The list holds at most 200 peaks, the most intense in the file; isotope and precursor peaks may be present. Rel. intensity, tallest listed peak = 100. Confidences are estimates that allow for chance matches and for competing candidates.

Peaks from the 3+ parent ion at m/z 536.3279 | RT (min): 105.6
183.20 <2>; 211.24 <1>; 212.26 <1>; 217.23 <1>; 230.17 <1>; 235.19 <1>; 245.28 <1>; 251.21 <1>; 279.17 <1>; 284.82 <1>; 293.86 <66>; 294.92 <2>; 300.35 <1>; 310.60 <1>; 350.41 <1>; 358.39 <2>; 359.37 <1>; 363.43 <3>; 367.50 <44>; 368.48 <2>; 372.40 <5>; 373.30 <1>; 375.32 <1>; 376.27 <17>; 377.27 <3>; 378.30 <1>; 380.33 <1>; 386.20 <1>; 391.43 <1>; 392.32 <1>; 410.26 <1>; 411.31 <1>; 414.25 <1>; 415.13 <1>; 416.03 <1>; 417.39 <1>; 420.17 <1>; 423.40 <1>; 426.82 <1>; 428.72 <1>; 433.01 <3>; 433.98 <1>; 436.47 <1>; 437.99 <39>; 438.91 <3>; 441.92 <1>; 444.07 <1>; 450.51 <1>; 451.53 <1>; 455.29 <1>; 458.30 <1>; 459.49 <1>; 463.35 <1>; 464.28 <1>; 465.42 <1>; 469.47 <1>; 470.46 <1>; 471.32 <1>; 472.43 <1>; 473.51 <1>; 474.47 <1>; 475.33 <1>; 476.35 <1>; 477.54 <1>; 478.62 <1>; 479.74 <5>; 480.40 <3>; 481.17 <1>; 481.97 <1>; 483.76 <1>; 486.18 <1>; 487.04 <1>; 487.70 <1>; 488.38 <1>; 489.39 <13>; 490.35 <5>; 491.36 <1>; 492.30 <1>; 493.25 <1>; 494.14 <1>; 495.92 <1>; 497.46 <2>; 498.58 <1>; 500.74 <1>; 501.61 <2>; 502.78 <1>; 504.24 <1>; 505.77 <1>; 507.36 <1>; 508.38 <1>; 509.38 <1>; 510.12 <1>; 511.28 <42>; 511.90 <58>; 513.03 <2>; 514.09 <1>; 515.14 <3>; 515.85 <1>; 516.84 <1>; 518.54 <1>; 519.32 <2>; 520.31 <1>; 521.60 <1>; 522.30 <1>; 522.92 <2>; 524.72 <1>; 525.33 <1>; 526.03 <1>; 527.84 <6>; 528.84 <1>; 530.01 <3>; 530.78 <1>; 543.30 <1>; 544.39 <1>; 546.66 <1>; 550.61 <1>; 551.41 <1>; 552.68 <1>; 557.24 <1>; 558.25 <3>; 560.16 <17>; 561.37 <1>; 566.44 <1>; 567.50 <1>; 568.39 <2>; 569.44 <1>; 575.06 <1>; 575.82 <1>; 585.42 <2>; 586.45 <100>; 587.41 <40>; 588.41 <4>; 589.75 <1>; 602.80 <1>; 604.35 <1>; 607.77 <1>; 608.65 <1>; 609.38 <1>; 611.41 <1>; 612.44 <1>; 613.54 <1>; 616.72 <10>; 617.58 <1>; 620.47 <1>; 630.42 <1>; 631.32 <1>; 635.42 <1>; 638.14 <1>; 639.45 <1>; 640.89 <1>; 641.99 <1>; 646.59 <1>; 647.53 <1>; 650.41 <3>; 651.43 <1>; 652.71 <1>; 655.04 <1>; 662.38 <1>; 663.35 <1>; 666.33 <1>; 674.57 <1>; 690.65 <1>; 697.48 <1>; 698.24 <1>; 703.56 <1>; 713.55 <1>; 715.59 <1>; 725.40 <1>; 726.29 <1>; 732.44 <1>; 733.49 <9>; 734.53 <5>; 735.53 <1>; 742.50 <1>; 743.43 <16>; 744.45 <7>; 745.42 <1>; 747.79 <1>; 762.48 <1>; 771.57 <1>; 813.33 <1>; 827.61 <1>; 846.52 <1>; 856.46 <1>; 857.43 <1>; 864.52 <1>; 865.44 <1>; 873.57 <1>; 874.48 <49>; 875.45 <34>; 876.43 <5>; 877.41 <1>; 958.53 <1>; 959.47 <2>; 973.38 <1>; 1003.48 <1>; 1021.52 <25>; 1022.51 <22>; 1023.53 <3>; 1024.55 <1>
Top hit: (+229.16)-ALESLMFPLK(+229.16) (99%)
Mods: a TMT 6/10/11-plex tag on the N-terminus and a TMT 6/10/11-plex tag on K10
Chemical formula: C70[13C]8H129N13[15N]2O18S
Monoisotopic mass: 1605.9570 Da
Mass error: +3.0 ppm
Share of listed intensity explained: 69%
Backbone bonds with an ion: 5 of 9
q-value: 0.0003
Taxon: Mus musculus
Precursor neutral mass: 1605.962 Da
Labelled peaks: 293.86: y3++, 367.50: y4++, 372.40: b5++, 376.27: y1, 377.27: y1 isotope, 433.01: y5++, 437.99: b6++, 489.39: y2, 490.35: y2 isotope, 511.28: b7++, 560.16: b8++, 586.45: y3, 587.41: y3 isotope, 616.72: b9++, 733.49: y4, 734.53: y4 isotope, 743.43: b5, 744.45: b5 isotope, 874.48: b6, 875.45: b6 isotope, 1021.52: b7

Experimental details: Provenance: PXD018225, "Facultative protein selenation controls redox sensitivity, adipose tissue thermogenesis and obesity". Sample: Mus musculus. The digestion used trypsin. Recorded with CID fragmentation (instrument: LTQ Orbitrap Velos). Fragment tolerance: 0.5 m/z.